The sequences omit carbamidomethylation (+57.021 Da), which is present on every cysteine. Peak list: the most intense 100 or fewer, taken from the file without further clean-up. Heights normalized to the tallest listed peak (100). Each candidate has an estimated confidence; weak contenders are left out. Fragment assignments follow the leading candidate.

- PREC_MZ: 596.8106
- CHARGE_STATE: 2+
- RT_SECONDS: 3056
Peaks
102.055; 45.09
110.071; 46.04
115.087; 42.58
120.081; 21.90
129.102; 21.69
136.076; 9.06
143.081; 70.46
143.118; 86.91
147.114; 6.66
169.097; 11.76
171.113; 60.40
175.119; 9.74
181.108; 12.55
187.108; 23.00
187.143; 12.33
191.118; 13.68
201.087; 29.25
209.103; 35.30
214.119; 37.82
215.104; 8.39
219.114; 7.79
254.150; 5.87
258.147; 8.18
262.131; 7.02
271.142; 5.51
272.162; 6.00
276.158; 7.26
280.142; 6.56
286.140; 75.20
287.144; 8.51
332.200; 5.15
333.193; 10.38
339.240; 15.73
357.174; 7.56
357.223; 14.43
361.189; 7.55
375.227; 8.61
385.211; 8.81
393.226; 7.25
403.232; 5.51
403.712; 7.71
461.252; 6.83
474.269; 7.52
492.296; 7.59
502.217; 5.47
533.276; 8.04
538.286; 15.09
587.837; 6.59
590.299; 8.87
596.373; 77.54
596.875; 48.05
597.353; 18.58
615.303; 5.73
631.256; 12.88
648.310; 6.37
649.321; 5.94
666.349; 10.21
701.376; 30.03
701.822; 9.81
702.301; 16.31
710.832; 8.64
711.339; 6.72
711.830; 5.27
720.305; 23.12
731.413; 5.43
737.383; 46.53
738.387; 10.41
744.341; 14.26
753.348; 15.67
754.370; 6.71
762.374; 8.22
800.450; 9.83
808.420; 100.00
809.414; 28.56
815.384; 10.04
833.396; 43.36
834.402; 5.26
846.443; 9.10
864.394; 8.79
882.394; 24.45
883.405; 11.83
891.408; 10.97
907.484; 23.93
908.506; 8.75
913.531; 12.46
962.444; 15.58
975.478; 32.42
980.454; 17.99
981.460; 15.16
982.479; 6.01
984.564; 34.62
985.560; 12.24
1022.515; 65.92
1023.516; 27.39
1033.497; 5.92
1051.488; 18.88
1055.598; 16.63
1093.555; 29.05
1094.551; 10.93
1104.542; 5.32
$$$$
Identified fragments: 147.114 [y1]; 276.158 [y2]; 375.227 [y3]; 538.286 [y4]; 666.349 [y5]; 737.383 [y6]; 808.420 [y7]; 907.484 [y8]; 1022.515 [y9]; 1093.555 [y10]; 171.113 [b2]; 286.140 [b3]; 385.211 [b4]; 129.102 [y1-18]; 649.321 [y5-17]; 143.118 [a2]; 258.147 [a3]; 271.142 [int(AAQ)]; 357.174 [int(ADVA)]; 102.055 [E immonium]; 136.076 [Y immonium]; 287.144 [b3+i]; 738.387 [y6+i]; 1023.516 [y9+i]; 1094.551 [y10+i]
Peptide matches: {"VADVAAQYVEK": 0.90}
Molecular formula: C53H85N13O18
Bond coverage: 10 of 10
Source protein: 4-hydroxy-3-methylbut-2-en-1-yl diphosphate synthase (flavodoxin) (ispG, A0A6N2WAY4)
Residues: 97-107
Measured neutral mass: 1191.607 Da
Probably co-isolated: HAALVPMQVAR, 2+, precursor 596.83. Ions: 175.119 [y1]; 209.103 [b2]; 280.142 [b3]; 393.226 [b4]; 492.296 [b5]; 701.376 [y6]; 800.450 [y7]; 913.531 [y8]; 984.564 [y9]; 1055.598 [y10]

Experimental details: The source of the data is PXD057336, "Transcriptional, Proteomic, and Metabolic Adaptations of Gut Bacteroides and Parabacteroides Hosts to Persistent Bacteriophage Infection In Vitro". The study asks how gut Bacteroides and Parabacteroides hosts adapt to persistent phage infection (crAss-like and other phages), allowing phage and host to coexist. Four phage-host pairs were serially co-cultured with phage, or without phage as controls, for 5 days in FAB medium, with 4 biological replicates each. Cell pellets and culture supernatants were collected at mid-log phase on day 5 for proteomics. Digested with trypsin. Acquisition details: instrument Orbitrap Exploris 480, fragmentation HCD.